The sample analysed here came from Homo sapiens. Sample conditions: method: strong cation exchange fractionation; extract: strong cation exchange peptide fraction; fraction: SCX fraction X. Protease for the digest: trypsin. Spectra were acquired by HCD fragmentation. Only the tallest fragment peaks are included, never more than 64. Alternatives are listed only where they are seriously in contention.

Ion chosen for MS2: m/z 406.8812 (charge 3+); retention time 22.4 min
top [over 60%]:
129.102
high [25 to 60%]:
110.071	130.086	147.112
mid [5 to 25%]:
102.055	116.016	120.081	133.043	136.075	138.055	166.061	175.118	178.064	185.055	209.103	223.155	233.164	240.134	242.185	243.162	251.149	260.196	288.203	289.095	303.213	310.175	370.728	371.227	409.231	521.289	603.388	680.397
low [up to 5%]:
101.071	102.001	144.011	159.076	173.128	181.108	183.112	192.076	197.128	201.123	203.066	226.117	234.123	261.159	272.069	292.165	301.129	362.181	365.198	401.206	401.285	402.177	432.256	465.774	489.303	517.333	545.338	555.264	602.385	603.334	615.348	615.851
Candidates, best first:
  C[Carbamidomethyl]QLHYKELK	0.99
Elemental formula: C54H87N15O15S; Residues whose order the peaks leave open: C1-Q2, K6-E7
Ions assigned:
101.071,imm Q
102.055,imm E
110.071,imm H
129.102,y1-H2O
130.086,y1-NH3
133.043,a1
136.075,imm Y
147.112,y1
242.185,y2-H2O
260.196,y2
272.069,b2-NH3
289.095,b2
371.227,y3-H2O
401.206,precursor-NH3^3
402.177,b3
409.231,y6^2
465.774,y7^2
517.333,y4
521.289,y8-NH3^2
680.397,y5